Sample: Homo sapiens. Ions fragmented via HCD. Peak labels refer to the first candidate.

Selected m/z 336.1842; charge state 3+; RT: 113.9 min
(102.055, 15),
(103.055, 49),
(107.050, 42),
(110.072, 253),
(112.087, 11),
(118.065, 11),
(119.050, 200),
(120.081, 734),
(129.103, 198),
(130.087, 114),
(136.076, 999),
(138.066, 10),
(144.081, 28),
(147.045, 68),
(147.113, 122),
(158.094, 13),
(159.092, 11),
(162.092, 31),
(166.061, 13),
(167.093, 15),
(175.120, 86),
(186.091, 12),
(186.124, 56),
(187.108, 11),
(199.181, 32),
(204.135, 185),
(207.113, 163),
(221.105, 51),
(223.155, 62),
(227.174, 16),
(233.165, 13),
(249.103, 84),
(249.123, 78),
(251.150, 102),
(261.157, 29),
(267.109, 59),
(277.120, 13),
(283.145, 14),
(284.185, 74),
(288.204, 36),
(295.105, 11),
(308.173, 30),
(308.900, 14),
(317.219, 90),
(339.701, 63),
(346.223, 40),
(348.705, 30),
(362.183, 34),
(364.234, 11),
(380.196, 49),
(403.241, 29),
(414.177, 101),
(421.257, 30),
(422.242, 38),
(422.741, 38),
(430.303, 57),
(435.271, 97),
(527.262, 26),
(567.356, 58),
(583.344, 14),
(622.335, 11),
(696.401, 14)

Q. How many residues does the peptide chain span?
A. 8 residues long.

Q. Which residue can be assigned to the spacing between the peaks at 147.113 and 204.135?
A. Delta = 57.022; match: glycine (G) (residue mass 57.021).

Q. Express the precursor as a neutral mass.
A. The m/z less the proton mass (1.00728), all multiplied by 3, is 1005.531 Da.

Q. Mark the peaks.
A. y1 +K = 147.113, y2 +G = 204.135, y3 +L = 317.219, y4 +L = 430.303, y5^2 +H = 284.185, y6 +Q[+0.9840] = 696.401, y6^2 = 348.705, y7^2 +F = 422.242, y1-H2O = 129.103, y1-NH3 = 130.087, y2-H2O = 186.124, y2-NH3 = 187.108, a2 = 283.145, int. LL-CO = 199.181, int. HL-CO = 223.155, int. LL = 227.174, int. FQ[+0.9840]-CO = 249.123, int. HL = 251.150, int. Q[+0.9840]H = 267.109, int. FQ[+0.9840] = 277.120, int. HLL = 364.234, int. Q[+0.9840]HL = 380.196, int. FQ[+0.9840]H = 414.177, int. HLLG = 421.257, int. FQ[+0.9840]HL = 527.262, immonium H = 110.072, immonium F = 120.081, immonium Y = 136.076, y7^2 iso1 = 422.741

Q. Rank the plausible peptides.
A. YFQ[+0.9840]HLLGK (confidence 0.99)